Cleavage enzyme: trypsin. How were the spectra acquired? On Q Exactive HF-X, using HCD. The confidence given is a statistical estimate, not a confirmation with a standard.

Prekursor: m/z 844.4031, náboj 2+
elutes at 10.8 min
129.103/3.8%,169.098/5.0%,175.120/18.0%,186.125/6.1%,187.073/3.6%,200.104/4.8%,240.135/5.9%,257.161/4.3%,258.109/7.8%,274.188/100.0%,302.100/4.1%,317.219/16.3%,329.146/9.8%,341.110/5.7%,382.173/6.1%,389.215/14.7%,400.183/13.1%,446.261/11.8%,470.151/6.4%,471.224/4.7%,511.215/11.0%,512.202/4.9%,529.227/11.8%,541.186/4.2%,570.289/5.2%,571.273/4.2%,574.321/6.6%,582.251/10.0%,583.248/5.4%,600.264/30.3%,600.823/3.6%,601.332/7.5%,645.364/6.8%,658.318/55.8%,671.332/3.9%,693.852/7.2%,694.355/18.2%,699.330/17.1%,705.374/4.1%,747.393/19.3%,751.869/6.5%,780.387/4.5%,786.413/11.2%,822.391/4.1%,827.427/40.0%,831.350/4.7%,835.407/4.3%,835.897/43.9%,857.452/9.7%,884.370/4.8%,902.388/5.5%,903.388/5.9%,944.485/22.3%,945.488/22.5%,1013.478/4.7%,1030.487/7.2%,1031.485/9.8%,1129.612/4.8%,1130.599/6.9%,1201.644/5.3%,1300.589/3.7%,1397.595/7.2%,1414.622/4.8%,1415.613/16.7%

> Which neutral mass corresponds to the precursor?
1686.792 Da, calculated as (m/z − 1.00728) × 2.

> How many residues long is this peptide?
16 residues.

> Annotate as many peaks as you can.
y1+ +R 175.120
y2+ +V 274.188
y3+ +D 389.215
y6+ +PGD 658.318
y7+ +K 786.413
y8+ +A 857.452
y9+ +S 944.485
y10+ +K[+57.0215] 1129.612
y11++ +A 600.823
y13++ +GE 693.852
b2+ +EG 187.073
b3+ +D 302.100
b8+ 831.350
b9+ +A 902.388
b10+ +K 1030.487
b14+ 1414.622
y2-NH3+ 257.161
b4-H2O+ 341.110
b5-H2O+ 470.151
b6-H2O+ 541.186
b9-H2O+ 884.370
b14-NH3+ 1397.595
parent-NH3++ 835.897
int GEA 258.109
b9+ M+1 903.388
y9+ M+1 945.488

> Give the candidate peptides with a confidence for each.
EGDGEAK[+57.0215]SAKPGDDVR
Estimated probability: 0.90

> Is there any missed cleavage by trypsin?
It has none.

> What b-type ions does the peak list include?
b2, b3, b8, b9, b10 and b14.